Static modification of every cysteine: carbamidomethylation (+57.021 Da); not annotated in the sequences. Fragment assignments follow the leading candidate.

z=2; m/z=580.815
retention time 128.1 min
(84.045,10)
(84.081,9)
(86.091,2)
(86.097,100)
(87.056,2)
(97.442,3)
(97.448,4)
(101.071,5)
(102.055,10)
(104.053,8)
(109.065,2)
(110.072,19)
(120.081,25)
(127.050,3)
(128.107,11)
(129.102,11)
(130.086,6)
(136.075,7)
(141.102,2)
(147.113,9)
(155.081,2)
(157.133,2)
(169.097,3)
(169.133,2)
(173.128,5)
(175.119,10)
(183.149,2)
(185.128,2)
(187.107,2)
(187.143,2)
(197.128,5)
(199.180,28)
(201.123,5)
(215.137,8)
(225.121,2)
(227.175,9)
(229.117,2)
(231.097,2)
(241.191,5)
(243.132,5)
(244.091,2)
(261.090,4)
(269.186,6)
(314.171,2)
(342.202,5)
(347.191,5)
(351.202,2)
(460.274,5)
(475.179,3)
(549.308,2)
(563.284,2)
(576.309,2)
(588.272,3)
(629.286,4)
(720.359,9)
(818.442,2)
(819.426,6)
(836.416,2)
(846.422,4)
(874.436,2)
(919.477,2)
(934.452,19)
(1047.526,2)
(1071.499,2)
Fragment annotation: y1 +K at 147.113; y3 +AE at 347.191; y4 +L at 460.274; y6 +ME at 720.359; y7 +V at 819.426; y8 +D at 934.452; y9 +L at 1047.526; b2 +LL at 227.175; b3 +D at 342.202; y1-H2O at 129.102; y1-NH3 at 130.086; a2 at 199.180; int(LA-CO) at 157.133; int(LA) at 185.128; int(LD-CO) at 201.123; int(EL-CO) at 215.137; int(EL-H2O) at 225.121; int(LD) at 229.117; int(EL) at 243.132; int(ME) at 261.090; int(ELA) at 314.171; E-H2O immonium at 84.045; K-NH3 immonium at 84.081; L/I immonium at 86.097; E immonium at 102.055; M immonium at 104.053
Likeliest peptide: LLDVMELAEK
Probability correct: 99%
Chemical formula: C51H89N11O17S | Share of listed intensity explained: 63% | Cleavages seen: 7 of 9 | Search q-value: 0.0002 | Taxon: Mus musculus | Observed mass: 1159.615 Da | Residues whose order the peaks leave open: M5-E6, A8-E9

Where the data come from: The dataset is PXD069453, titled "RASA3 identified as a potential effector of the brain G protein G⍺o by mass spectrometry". Sample: Mus musculus. Experimental condition: material: whole brain lysate immunoprecipitate; treatment: anti-Gαo IP, GTPγS; dose: 100 µM nucleotide; extract: gel plug in-gel tryptic digest. The enzyme used for digestion was trypsin. The measurements used Q Exactive Plus as the mass spectrometer and HCD for fragmentation.